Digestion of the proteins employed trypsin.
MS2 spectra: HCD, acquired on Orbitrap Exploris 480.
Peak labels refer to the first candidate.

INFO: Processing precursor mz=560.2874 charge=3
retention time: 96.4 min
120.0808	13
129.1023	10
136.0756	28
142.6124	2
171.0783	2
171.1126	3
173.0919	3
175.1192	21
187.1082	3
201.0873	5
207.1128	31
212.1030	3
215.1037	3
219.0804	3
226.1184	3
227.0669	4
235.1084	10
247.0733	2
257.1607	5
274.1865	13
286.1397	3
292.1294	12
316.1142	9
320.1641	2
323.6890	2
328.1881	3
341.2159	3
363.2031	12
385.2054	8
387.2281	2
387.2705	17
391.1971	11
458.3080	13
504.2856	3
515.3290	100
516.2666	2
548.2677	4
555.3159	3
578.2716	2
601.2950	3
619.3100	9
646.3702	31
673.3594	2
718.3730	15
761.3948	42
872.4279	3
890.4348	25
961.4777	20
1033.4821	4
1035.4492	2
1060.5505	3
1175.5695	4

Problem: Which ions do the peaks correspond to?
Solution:
y5: 515.3290
y7: 761.3948
a2: 207.1128
y6: 646.3702
Imm-Y: 136.0756
y8: 890.4348
y1: 175.1192
y9: 961.4777
y3: 387.2705
b7: 718.3730
y2: 274.1865
y4: 458.3080
b3: 292.1294
a4: 363.2031
b4: 391.1971
b2: 235.1084
b6: 619.3100
internal AED: 316.1142
internal GVLD: 385.2054
y2-17: 257.1607
internal AE: 201.0873
y11: 1175.5695
b10: 1033.4821
internal DM-28: 219.0804
internal VA: 171.1126
y10: 1060.5505
y8-18: 872.4279
internal VLD: 328.1881
internal DV-28: 187.1082
b6-18: 601.2950
internal DV: 215.1037
b5: 504.2856
internal GAIV: 341.2159
internal DVA: 286.1397
internal AE-28: 173.0919
y6^2: 323.6890
internal DM: 247.0733

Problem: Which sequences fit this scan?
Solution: AYGVLDVAEDMGAIVR (99%)

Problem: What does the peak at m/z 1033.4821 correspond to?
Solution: The annotation at m/z 1033.4821 is b10, which stands for the first 10 residues (AYGVLDVAED), charge 1+.